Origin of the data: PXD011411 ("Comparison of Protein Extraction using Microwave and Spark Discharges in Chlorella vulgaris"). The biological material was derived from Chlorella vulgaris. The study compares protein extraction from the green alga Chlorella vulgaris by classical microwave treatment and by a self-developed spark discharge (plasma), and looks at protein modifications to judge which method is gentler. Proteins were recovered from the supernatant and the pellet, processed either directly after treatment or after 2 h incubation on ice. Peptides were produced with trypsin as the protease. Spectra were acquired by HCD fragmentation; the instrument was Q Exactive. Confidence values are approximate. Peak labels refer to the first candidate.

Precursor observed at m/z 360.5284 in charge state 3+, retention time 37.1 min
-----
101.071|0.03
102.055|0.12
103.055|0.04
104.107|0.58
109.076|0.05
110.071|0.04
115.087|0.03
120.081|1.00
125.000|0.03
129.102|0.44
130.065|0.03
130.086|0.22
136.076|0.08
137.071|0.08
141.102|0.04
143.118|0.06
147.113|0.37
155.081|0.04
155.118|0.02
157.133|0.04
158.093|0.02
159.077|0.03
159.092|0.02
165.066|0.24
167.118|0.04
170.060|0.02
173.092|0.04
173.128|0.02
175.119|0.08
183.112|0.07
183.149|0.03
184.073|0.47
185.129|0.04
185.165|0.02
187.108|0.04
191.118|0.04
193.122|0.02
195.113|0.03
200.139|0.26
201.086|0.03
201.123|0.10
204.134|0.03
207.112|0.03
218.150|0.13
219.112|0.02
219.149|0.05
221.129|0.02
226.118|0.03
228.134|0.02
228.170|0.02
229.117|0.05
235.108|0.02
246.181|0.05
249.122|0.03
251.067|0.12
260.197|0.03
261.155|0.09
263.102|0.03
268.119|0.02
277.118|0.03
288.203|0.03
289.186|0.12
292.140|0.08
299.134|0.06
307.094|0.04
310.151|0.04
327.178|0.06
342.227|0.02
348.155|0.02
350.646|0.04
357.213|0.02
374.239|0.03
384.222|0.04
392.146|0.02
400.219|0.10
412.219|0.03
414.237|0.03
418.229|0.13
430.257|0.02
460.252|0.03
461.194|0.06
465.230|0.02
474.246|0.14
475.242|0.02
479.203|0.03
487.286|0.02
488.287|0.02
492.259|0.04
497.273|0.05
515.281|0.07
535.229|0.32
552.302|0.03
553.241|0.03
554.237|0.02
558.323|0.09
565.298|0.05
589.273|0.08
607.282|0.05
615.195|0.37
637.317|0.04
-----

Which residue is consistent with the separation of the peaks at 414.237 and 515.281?
The gap equals 101.044 and corresponds to threonine (T), which has a residue mass of 101.048.

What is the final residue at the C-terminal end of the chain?
K = lysine.

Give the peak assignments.
147.113	y1
218.150	y2
289.186	y3
418.229	y4
565.298	y5
228.170	b2
414.237	b4
515.281	b5
129.102	y1-H2O
130.086	y1-NH3
200.139	y2-H2O
201.123	y2-NH3
400.219	y4-H2O
497.273	b5-H2O
487.286	a5
348.155	internal FEA
102.055	imm E
120.081	imm F

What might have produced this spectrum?
  KVGETFEAAK: 99%

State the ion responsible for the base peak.
The annotation at m/z 120.081 is imm F, which stands for the immonium ion of phenylalanine.

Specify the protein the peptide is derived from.
Antifreeze protein (hiC12, Q9SLP7), residues 21 to 30 (shared; other genes: 1).